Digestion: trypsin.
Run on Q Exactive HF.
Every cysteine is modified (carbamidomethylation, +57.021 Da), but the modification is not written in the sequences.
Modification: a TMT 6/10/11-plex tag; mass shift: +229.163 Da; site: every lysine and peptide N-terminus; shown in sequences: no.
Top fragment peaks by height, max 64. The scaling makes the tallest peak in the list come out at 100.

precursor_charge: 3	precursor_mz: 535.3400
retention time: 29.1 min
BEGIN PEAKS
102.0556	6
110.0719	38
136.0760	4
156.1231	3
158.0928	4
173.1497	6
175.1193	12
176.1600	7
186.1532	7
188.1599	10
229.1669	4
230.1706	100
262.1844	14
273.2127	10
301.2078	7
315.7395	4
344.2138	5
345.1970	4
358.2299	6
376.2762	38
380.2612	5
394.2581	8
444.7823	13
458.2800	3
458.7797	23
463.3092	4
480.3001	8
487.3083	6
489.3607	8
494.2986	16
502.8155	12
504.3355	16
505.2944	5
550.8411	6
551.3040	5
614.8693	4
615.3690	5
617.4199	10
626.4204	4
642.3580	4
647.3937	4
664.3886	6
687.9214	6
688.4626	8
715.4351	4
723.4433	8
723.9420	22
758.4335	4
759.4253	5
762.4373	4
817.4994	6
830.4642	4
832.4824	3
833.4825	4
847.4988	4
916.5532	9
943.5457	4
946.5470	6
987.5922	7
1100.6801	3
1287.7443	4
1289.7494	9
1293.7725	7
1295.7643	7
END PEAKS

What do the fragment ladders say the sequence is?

The precursor has m/z 535.3400 and charge 3+, which gives a neutral mass of 1602.998 Da.

We read the y series from the C-terminus, starting from water plus a proton (19.018):
y1 376.2762: +357.2584 = K(+229.16)
y2 504.3355: +128.0593 = Q
y3 617.4199: +113.0844 = L/I
y4 688.4626: +71.0427 = A
y5 817.4994: +129.0368 = E
y6 946.5470: +129.0476 = E
Going from the last y ion to the whole peptide (MH+): 657.46 = a mass that would fit A + K(+229.16), after taking off the terminal +229.16

Start at 1.007 (a proton) and follow the b series from the N-terminus:
b1 301.2078: +300.2005 = A with the terminal +229.16
b 916.5532: +615.3454 = an unread stretch
b 987.5922: +71.0390 = A
b 1100.6801: +113.0879 = L/I
Last b -> MH+ - H2O (whole peptide): 485.31 = a mass that would fit K(+229.16) + Q

b 301.2078 plus y 946.5470 differs from the neutral mass plus two protons by 357.26 = K(+229.16)

For the matched peptide, AKEEALQK, the calculated mass is 1602.991 Da. The ladders do not distinguish L from I.

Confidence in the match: 99%
Peak assignments: 102.06 imm. E | 230.17 tag ion | 273.21 a1 | 301.21 b1 | 376.28 y1 | 394.26 b3++ | 458.78 b4++ | 487.31 y2-NH3 | 494.30 b5++ | 504.34 y2 | 550.84 b6++ | 614.87 b7++ | 615.37 b7++ isotope | 617.42 y3 | 688.46 y4 | 817.50 y5 | 916.55 b4 | 946.55 y6 | 987.59 b5 | 1100.68 b6